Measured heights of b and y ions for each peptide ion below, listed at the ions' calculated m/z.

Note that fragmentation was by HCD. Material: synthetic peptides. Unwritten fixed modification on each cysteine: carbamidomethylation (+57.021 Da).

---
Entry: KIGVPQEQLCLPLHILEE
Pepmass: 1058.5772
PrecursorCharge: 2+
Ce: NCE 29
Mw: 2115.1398
mz_array: [242.186,277.103,299.208,390.187,398.276,495.329,503.271,623.388,633.847,640.330,682.374,682.866,738.916,752.430,753.414,807.445,850.467,859.943,863.987,880.489,909.477,920.529,937.988,963.551,985.051,993.573,994.530,1123.582,1153.603,1236.666,1266.688,1363.740,1364.724,1476.824,1718.878]
intensity_array: [4,3,2,1,59,2,3,3,2,20,3,1,2,6,2,100,37,28,75,4,2,46,3,7,43,6,6,6,5,5,18,1,3,5,1]
assignment: ["b2","y2","b3","y3","b4","b5","y4","b6","b11^2","y5","b12^2","y11^2","b13^2","b7","y6","b14^2","y7","y14^2","b15^2","b8","y15^2","b16^2","y16^2","y8","b17^2","b9","y17^2","y9","b10","y10","b11","b12","y11","b13","y14"]

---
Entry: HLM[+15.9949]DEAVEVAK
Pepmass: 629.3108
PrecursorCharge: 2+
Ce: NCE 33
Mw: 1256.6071
mz_array: [147.113,218.150,251.150,317.218,321.631,357.150,398.186,406.684,446.261,471.205,513.213,545.329,560.781,616.366,642.255,713.292,745.409,812.361,860.436,941.403,1007.471,1040.472,1111.509,1120.555]
intensity_array: [58,83,98,38,3,9,6,9,24,3,13,9,3,11,25,83,11,68,19,100,25,17,5,11]
assignment: ["y1","y2","b2","y3","b5^2","b6^2","b3","b7^2","y4","b8^2","b4","y5","y10^2","y6","b5","b6","y7","b7","y8","b8","y9","b9","b10","y10"]

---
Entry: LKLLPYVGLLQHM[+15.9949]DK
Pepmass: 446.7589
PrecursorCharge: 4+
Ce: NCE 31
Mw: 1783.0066
mz_array: [147.113,242.186,262.140,355.270,394.192,409.175,439.560,450.734,459.287,468.354,479.245,528.779,546.234,565.407,658.837,674.293,728.471,787.377,957.482]
intensity_array: [36,17,8,23,33,27,11,13,3,26,100,44,54,19,4,30,35,41,23]
assignment: ["y1","b2","y2","b3","y6^2","y3","y11^3","y7^2","b12^3","b4","y8^2","y9^2","y4","b5","y11^2","y5","b6","y6","y8"]

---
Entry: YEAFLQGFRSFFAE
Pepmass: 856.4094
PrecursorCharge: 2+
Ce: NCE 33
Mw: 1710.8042
mz_array: [148.060,219.098,293.113,364.150,366.166,511.219,756.367,903.436,960.457,1088.516,1201.600,1346.653,1348.668,1419.706]
intensity_array: [22,17,100,81,6,8,10,14,82,66,67,12,30,27]
assignment: ["y1","y2","b2","b3","y3","b4","y6","y7","y8","y9","y10","b11","y11","y12"]

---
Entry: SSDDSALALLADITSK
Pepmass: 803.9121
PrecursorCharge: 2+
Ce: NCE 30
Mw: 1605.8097
mz_array: [147.113,175.071,234.145,290.098,335.193,405.125,448.277,492.157,563.194,563.304,634.341,676.278,747.425,860.509,931.546,973.484,1044.630,1115.667,1202.699,1317.726,1432.753]
intensity_array: [7,12,6,11,24,17,15,8,18,21,48,17,52,60,100,6,58,23,15,6,5]
assignment: ["y1","b2","y2","b3","y3","b4","y4","b5","b6","y5","y6","b7","y7","y8","y9","b10","y10","y11","y12","y13","y14"]

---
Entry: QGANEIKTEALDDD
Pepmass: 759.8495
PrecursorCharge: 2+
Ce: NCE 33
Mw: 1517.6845
mz_array: [134.045,186.087,249.072,257.124,364.099,371.167,477.183,500.210,548.220,613.294,741.389,778.310,906.405,971.479,1019.489,1042.516,1262.575,1333.612,1390.633]
intensity_array: [33,57,100,36,34,11,11,16,5,16,8,3,49,5,23,17,9,4,9]
assignment: ["y1","b2","y2","b3","y3","b4","y4","b5","y5","b6","b7","y7","y8","b9","y9","b10","y11","y12","y13"]

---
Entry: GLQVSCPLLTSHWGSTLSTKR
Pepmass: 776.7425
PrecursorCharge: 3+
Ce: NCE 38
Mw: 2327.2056
mz_array: [171.113,175.119,299.171,303.214,398.240,404.262,491.294,586.812,604.378,630.328,705.425,737.394,792.457,842.462,849.479,922.478,965.994,1035.558,1156.603,1172.617,1259.649,1360.697,1473.781,1683.918]
intensity_array: [66,75,77,6,6,8,13,9,12,14,7,21,19,38,100,9,7,100,9,40,37,62,20,16]
assignment: ["b2","y1","b3","y2","b4","y3","y4","y10^2","y5","y11^2","y6","y13^2","y7","y15^2","y8","y16^2","y17^2","y9","b11","y10","y11","y12","y13","y15"]

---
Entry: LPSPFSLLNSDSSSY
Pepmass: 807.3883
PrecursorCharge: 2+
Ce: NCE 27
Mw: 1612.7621
mz_array: [182.081,211.144,269.113,298.176,356.145,443.177,542.297,629.329,742.413,759.279,855.497,872.363,969.540,1056.572,1171.599,1258.631,1345.663]
intensity_array: [68,5,100,11,10,8,18,23,56,14,57,12,30,9,44,21,12]
assignment: ["y1","b2","y2","b3","y3","y4","b5","b6","b7","y7","b8","y8","b9","b10","b11","b12","b13"]

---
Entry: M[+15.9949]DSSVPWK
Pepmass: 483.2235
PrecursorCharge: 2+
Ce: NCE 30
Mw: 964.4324
mz_array: [147.113,263.070,333.192,350.102,430.245,437.134,529.313,536.202,616.345,703.377,818.404]
intensity_array: [17,27,16,8,100,2,7,2,14,28,17]
assignment: ["y1","b2","y2","b3","y3","b4","y4","b5","y5","y6","y7"]

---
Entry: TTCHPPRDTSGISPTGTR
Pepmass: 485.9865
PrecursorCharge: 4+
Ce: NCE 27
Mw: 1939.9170
mz_array: [175.119,203.103,266.148,309.664,333.188,366.206,434.236,441.875,470.886,483.217,500.192,531.289,555.927,580.281,605.767,618.321,624.321,662.309,705.825,1210.527]
intensity_array: [6,2,60,13,21,6,29,3,13,2,10,69,6,3,100,11,2,75,50,9]
assignment: ["y1","b2","y5^2","y6^2","y3","y7^2","y4","b12^3","b13^3","b8^2","b4","y5","b16^3","y16^3","b11^2","y6","y12^2","b12^2","b13^2","b11"]